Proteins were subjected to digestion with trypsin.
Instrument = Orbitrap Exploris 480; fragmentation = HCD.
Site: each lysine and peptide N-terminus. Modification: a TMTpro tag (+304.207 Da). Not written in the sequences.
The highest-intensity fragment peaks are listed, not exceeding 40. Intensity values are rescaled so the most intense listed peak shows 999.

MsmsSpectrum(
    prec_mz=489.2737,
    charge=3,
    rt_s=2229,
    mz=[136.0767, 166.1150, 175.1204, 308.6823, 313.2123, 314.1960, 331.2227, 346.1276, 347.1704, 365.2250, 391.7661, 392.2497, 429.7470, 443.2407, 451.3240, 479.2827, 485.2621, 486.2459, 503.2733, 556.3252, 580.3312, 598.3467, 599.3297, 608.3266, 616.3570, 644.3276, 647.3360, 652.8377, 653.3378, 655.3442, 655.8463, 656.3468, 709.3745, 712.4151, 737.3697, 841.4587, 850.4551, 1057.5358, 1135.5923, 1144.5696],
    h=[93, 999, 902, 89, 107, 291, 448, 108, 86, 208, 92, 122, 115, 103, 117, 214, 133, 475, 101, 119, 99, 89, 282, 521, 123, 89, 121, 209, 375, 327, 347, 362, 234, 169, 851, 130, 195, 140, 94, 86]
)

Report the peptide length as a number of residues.
10 amino acid residues.

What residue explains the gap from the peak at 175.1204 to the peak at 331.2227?
The residue mass of arginine (R) is 156.1011, which matches the gap of 156.1023.

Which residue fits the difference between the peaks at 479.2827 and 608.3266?
The observed gap, 129.0439, agrees with the residue mass of glutamate (E), 129.0426.

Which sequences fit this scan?
SSEELLGDRR
Confidence: high, 99%

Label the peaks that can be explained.
175.1204 (y1), 331.2227 (y2), 166.1150 (y2++), 503.2733 (y4), 616.3570 (y5), 308.6823 (y5++), 365.2250 (y6++), 429.7470 (y7++), 392.2497 (b1), 479.2827 (b2), 608.3266 (b3), 737.3697 (b4), 850.4551 (b5), 1135.5923 (b8), 313.2123 (y2-H2O), 314.1960 (y2-NH3), 485.2621 (y4-H2O), 486.2459 (y4-NH3), 598.3467 (y5-H2O), 599.3297 (y5-NH3), 712.4151 (y6-NH3), 841.4587 (y7-NH3), 1057.5358 (y9-NH3), 580.3312 (a3), 709.3745 (a4), 346.1276 (internal SEE)

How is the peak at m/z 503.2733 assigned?
You are looking at y4 at m/z 503.2733, which corresponds to the last 4 residues (GDRR), charge 1+.

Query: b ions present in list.
b1, b2, b3, b4, b5 and b8.